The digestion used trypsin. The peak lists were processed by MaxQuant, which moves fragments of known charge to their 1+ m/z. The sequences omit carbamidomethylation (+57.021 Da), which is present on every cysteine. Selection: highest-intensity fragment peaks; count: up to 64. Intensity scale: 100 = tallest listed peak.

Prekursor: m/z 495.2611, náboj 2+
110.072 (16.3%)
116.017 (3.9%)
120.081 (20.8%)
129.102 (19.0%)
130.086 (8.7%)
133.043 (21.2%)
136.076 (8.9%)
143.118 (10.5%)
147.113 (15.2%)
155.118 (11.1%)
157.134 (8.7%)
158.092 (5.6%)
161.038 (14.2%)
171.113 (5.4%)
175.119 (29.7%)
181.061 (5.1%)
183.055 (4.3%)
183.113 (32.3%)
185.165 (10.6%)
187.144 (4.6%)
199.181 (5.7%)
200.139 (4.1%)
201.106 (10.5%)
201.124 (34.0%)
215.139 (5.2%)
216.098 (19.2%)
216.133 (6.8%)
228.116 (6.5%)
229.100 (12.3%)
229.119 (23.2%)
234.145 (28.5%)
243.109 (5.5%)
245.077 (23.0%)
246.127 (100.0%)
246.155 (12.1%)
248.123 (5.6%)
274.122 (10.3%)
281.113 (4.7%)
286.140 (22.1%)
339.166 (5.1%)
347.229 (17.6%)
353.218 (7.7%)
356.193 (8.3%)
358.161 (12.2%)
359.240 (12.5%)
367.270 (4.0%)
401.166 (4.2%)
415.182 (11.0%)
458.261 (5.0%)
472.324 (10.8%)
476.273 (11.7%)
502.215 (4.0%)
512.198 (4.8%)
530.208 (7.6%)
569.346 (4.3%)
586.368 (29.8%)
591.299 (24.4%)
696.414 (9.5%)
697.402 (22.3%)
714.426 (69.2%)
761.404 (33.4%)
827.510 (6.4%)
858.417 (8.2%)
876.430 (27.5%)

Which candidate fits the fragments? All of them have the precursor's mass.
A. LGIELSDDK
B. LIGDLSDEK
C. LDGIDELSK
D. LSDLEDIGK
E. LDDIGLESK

C
b and y ions with a match: 3 for A, 3 for B, 9 for C, 3 for D and 6 for E.

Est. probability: 0.99
Matched peaks: y_1 = 147.113; y_2 = 234.145; y_3 = 347.229; y_4 = 476.273; y_5 = 591.299; y_7 = 761.404; y_8 = 876.430; b_2 = 229.119; b_3 = 286.140; y_1-H2O = 129.102; y_1-NH3 = 130.086; y_2-H2O = 216.133; y_4-H2O = 458.261; y_8-H2O = 858.417; a_2 = 201.124; internal-IDE = 358.161; internal-DGID = 401.166; internal-GIDE = 415.182